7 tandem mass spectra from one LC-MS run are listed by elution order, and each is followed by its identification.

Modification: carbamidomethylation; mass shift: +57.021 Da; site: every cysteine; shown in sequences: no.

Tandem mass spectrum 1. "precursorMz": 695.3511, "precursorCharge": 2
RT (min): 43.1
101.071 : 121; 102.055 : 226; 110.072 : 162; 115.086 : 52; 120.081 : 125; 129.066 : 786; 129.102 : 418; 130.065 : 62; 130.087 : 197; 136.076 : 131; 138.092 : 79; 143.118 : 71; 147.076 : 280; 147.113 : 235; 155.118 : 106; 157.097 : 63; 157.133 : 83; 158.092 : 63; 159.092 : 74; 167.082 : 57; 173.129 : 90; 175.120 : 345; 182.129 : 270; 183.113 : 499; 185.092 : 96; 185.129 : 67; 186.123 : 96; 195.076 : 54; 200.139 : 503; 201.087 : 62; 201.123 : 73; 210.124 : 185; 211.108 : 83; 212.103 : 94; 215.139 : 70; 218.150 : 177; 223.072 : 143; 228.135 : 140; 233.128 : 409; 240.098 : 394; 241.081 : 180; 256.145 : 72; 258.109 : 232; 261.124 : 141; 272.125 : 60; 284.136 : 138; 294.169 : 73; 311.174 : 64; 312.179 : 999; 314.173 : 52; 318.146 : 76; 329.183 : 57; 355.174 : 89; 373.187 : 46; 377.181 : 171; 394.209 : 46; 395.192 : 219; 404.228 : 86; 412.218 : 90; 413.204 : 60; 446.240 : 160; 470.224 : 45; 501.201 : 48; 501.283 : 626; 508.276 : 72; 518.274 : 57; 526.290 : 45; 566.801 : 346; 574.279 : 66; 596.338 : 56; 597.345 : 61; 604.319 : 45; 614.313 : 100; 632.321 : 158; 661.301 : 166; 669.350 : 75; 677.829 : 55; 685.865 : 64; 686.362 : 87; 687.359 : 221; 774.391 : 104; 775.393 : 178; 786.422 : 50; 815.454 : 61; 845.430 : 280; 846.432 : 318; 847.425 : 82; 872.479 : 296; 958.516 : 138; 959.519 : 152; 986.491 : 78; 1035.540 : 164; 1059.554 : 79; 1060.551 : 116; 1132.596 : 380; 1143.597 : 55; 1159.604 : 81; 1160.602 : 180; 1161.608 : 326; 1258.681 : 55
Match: EQPYGKWPWAK, 99%
Mass error: -0.1 ppm | Intensity explained: 36% | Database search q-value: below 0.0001 | Neutral mass: 1388.688 Da
Matched peaks:
ion	m/z
y1	147.11
y2	218.15
y3	404.23
y4	501.28
y5	687.36
y6	815.45
y7	872.48
y8	1035.54
y8(2+)	518.27
y9	1132.60
y9(2+)	566.80
b2	258.11
y1-H2O	129.10
y1-NH3	130.09
y2-H2O	200.14
y2-NH3	201.12
b2-H2O	240.10
b2-NH3	241.08
b4-NH3	501.20
a1	102.06
int(PYG)	318.15
int(PWA)	355.17
int(PYGK)	446.24
int(PYGKW)	632.32
immonium Q	101.07
immonium Y	136.08
immonium W	159.09
Apparently also in the isolation window: QVTTLALSFDHR (2+), giving y1 175.12, b2 228.14, y2 312.18, b3 329.18, y5 661.30, y6 774.39, y7 845.43, y8 958.52, y9 1059.55, y10 1160.60

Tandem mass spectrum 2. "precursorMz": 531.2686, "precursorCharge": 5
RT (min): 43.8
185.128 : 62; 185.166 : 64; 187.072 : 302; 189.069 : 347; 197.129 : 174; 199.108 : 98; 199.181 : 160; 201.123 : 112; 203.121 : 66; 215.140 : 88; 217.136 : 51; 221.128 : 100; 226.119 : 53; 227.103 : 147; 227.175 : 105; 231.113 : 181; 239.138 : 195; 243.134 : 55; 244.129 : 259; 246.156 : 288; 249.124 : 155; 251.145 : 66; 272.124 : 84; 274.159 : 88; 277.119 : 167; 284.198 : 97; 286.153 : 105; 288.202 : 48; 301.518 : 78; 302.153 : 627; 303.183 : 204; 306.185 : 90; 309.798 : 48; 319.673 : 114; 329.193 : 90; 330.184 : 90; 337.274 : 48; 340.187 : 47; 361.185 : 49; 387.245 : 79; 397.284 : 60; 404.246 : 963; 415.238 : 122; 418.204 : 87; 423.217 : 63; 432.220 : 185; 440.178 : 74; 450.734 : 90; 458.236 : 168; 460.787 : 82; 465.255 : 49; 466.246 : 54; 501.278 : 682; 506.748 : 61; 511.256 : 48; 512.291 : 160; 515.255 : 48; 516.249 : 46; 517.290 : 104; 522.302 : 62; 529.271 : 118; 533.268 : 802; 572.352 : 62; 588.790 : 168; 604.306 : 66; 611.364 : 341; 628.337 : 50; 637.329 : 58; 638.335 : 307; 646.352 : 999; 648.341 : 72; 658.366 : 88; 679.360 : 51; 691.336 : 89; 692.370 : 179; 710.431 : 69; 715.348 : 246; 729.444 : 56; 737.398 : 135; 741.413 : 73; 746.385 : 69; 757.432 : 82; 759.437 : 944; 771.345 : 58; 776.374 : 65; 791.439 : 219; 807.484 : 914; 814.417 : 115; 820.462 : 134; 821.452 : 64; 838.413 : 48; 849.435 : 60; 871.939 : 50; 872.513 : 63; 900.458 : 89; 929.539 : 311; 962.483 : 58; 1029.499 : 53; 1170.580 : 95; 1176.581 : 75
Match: GTGEAPELHKEDLVFEYVHPTQR, 90%
Mass error: +3.3 ppm | Intensity explained: 14% | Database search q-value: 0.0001 | Neutral mass: 2651.307 Da
Matched peaks:
ion	m/z
y2	303.18
y4	501.28
y4(2+)	251.15
y5	638.34
y5(2+)	319.67
y6	737.40
y7	900.46
y7(2+)	450.73
y8	1029.50
y8(2+)	515.26
y9	1176.58
y9(2+)	588.79
y18(3+)	746.39
y2-NH3	286.15
y8-NH3(2+)	506.75
y14-H2O(2+)	871.94
Apparently also in the isolation window: MGILLTEGAR (2+), giving b2 189.07, y2 246.16, b3 302.15, b4 415.24, y4 432.22, y5 533.27, y6 646.35, y7 759.44, y8 872.51, y9 929.54

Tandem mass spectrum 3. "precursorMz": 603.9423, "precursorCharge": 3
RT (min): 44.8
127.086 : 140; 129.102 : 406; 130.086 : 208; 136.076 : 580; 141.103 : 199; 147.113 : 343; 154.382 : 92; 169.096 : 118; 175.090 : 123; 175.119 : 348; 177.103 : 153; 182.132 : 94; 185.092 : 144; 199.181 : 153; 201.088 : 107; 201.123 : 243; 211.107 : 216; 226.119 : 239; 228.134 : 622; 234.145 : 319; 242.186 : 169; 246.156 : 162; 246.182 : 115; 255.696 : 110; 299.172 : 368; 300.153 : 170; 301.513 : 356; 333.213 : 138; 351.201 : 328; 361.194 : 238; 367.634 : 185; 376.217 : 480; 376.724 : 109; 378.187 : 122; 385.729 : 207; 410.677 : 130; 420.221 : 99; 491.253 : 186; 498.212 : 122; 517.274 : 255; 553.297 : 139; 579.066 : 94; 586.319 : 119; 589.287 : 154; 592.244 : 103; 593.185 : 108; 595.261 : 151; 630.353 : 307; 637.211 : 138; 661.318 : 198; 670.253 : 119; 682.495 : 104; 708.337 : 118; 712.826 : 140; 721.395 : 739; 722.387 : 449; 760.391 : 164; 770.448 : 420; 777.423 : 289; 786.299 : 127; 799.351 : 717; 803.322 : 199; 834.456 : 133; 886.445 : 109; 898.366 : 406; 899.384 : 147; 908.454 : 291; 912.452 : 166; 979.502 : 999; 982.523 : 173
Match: AMTGHGDEVIGFEDGFK, 90%
Mass error: +0.6 ppm | Intensity explained: 19% | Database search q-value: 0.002 | Neutral mass: 1808.805 Da
Matched peaks:
ion	m/z
y1	147.11
y3	351.20
y5	595.26
y7	799.35
y8	912.45
b5	498.21
b7	670.25
b9	898.37
y1-H2O	129.10
y1-NH3	130.09
a2	175.09
Apparently also in the isolation window: VQAMFLAAEAR (2+), giving y1 175.12, b2 228.13, y2 246.16, b3 299.17, y5 517.27, y6 630.35, y7 777.42, y9 979.50

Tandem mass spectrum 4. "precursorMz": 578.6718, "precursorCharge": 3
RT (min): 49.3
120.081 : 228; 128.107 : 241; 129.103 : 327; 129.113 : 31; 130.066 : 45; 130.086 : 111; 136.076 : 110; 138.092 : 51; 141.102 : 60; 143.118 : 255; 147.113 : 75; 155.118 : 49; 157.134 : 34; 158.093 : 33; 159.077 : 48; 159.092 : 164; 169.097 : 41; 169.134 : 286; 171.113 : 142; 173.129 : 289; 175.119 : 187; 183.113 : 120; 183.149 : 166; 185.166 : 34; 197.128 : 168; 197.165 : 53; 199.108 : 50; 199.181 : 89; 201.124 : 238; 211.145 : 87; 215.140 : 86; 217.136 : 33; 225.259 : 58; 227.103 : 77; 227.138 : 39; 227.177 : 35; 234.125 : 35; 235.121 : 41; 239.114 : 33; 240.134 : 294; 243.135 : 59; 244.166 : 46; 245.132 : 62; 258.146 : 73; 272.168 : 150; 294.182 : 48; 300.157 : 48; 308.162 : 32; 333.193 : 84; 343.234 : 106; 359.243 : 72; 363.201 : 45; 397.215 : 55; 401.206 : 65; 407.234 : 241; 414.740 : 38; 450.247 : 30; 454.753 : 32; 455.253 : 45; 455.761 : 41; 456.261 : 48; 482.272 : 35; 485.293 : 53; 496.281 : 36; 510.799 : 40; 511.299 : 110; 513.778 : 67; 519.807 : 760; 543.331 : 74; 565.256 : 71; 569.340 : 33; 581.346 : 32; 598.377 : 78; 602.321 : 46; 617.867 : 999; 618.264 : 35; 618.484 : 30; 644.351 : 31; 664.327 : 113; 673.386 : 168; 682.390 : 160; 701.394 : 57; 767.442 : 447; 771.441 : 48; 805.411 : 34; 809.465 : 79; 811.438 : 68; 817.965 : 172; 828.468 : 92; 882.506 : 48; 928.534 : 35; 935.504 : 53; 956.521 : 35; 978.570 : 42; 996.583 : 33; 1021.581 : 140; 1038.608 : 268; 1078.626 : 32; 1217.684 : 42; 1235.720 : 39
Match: KLIDDLKHEVPIWK, 90%
Mass error: +3.4 ppm | Intensity explained: 13% | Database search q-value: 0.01 | Neutral mass: 1732.994 Da
Matched peaks:
ion	m/z
y1	147.11
y2	333.19
y4	543.33
y4(2+)	272.17
y6	771.44
y7(2+)	454.75
y1-H2O	129.10
y1-NH3	130.09
b3-H2O(2+)	169.13
b4-NH3(2+)	227.14
immonium W	159.09

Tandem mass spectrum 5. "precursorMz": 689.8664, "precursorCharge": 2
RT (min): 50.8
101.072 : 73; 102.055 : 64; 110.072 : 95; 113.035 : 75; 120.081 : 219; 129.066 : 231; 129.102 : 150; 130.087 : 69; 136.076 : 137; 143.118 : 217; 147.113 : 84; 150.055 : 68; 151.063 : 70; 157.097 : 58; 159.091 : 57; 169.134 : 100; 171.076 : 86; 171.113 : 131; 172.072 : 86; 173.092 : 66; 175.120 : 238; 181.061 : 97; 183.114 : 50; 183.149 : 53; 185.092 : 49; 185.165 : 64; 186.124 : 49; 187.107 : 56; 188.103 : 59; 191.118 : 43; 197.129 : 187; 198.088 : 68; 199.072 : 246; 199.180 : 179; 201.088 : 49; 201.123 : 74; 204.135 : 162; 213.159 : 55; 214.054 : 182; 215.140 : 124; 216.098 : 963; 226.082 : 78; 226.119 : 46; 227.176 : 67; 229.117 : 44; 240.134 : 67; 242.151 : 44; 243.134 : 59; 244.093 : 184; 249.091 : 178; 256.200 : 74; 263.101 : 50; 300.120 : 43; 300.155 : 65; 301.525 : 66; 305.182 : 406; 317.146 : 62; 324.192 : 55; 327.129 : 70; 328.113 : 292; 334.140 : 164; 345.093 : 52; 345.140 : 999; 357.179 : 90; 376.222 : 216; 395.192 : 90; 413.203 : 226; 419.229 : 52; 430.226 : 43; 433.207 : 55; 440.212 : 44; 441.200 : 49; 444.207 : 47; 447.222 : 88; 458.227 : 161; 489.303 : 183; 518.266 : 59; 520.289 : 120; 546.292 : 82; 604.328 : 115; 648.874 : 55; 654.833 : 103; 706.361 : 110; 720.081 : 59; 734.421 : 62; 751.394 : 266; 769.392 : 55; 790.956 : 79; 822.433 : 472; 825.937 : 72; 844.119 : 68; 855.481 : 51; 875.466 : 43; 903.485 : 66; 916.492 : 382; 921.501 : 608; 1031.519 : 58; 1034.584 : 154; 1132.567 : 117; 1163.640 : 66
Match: TNEIVAFDLATGK, 99%
Mass error: +3.1 ppm | Intensity explained: 62% | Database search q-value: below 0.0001 | Neutral mass: 1377.718 Da
Matched peaks:
ion	m/z
y1	147.11
y2	204.14
y3	305.18
y4	376.22
y5	489.30
y6	604.33
y7	751.39
y8	822.43
y9	921.50
y10	1034.58
y11	1163.64
b2	216.10
b3	345.14
b4	458.23
y1-H2O	129.10
y1-NH3	130.09
y2-H2O	186.12
y2-NH3	187.11
y9-H2O	903.49
b2-H2O	198.09
b2-NH3	199.07
b3-H2O	327.13
b3-NH3	328.11
b4-H2O	440.21
b4-NH3	441.20
a2	188.10
a3	317.15
int(VA-CO)	143.12
int(VA)	171.11
int(AT)	173.09
int(IV-CO)	185.17
int(DL-CO)	201.12
int(IV)	213.16
int(EI-CO)	215.14
int(NE-H2O)	226.08
int(DL)	229.12
int(EI)	243.13
int(NE)	244.09
int(FD)	263.10
int(DLA)	300.16
int(AFD)	334.14
int(NEI)	357.18
int(VAFD)	433.21
int(AFDL)	447.22
immonium E	102.06
immonium F	120.08
Apparently also in the isolation window: TM(+15.99)TDPIADMLTR (2+), giving y1 175.12, b2 249.09, y4 520.29, y8 916.49, y9 1031.52, y10 1132.57

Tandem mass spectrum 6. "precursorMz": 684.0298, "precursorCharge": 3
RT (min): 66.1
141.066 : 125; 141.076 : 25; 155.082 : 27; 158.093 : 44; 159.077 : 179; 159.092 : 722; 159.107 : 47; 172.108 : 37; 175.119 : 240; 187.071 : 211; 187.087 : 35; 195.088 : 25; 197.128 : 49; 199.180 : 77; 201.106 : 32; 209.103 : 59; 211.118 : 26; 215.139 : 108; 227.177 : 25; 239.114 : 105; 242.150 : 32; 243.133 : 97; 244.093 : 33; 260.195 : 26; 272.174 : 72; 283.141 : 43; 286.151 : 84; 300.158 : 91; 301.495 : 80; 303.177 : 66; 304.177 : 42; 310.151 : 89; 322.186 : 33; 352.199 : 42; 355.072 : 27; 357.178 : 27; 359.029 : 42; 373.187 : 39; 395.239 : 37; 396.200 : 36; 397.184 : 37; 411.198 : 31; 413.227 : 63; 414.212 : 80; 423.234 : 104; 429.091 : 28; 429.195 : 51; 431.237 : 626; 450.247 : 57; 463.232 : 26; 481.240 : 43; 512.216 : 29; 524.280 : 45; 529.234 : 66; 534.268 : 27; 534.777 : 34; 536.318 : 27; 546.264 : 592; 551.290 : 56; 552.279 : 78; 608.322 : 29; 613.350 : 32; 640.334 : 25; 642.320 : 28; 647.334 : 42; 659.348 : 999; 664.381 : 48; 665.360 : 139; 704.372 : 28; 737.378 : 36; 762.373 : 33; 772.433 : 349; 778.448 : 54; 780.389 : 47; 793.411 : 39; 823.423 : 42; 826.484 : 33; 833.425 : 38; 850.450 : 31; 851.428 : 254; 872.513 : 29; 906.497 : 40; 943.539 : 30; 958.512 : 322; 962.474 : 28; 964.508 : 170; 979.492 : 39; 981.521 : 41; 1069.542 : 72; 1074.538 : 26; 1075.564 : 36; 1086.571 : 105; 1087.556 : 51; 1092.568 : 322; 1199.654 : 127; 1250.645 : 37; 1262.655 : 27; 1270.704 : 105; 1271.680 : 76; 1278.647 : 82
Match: GELEITHAIQWLIDQQR, 99%
Mass error: +1.6 ppm | Intensity explained: 75% | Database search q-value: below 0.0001 | Neutral mass: 2049.068 Da
Matched peaks:
ion	m/z
y1	175.12
y2	303.18
y3	431.24
y4	546.26
y5	659.35
y6	772.43
y7	958.51
y8	1086.57
y9	1199.65
y11(2+)	704.37
b2	187.07
b3	300.16
b4	429.20
b7	780.39
b8	851.43
b9	964.51
b10	1092.57
b11	1278.65
y1-NH3	158.09
y2-NH3	286.15
y3-H2O	413.23
y3-NH3	414.21
y4-NH3	529.23
y5-NH3	642.32
y8-NH3	1069.54
b7-H2O	762.37
a2	159.08
int(IT-H2O)	197.13
int(LI-CO)	199.18
int(HA)	209.10
int(TH-CO)	211.12
int(IT)	215.14
int(LI)	227.18
int(TH)	239.11
int(IQ)	242.15
int(EL)	243.13
int(DQ)	244.09
int(THA)	310.15
int(HAI)	322.19
int(ITH)	352.20
int(IDQ)	357.18
int(ITHA)	423.23
int(HAIQ)	450.25
int(EITH)	481.24
immonium W	159.09

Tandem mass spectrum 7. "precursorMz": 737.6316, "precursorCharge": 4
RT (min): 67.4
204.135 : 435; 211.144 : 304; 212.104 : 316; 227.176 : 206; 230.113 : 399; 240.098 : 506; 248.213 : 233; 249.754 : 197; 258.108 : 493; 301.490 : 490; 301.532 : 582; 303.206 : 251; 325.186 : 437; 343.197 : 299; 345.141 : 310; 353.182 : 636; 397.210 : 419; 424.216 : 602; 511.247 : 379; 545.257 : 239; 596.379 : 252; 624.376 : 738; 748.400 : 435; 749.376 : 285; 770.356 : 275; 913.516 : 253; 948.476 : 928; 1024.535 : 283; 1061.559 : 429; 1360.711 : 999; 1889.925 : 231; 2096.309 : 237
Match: EQIASTASISAADTQIGELIAEAMDKVGK, 90%
Mass error: +4.0 ppm | Intensity explained: 58% | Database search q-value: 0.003 | Neutral mass: 2946.497 Da
Matched peaks:
ion	m/z
y2	204.14
y3	303.21
y7	748.40
y9	948.48
y10	1061.56
y13	1360.71
b2	258.11
b2-H2O	240.10
b3-H2O	353.18
b4-H2O	424.22
b5-H2O	511.25
b8-H2O	770.36
a2	230.11
a3	343.20
int(LI)	227.18
int(DTQ)	345.14

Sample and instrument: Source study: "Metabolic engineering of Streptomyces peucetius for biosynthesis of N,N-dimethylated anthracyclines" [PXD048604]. The sample derives from Streptomyces peucetius subsp. caesius. Cleavage enzyme: trypsin. Which instrument and fragmentation? Q Exactive HF and HCD.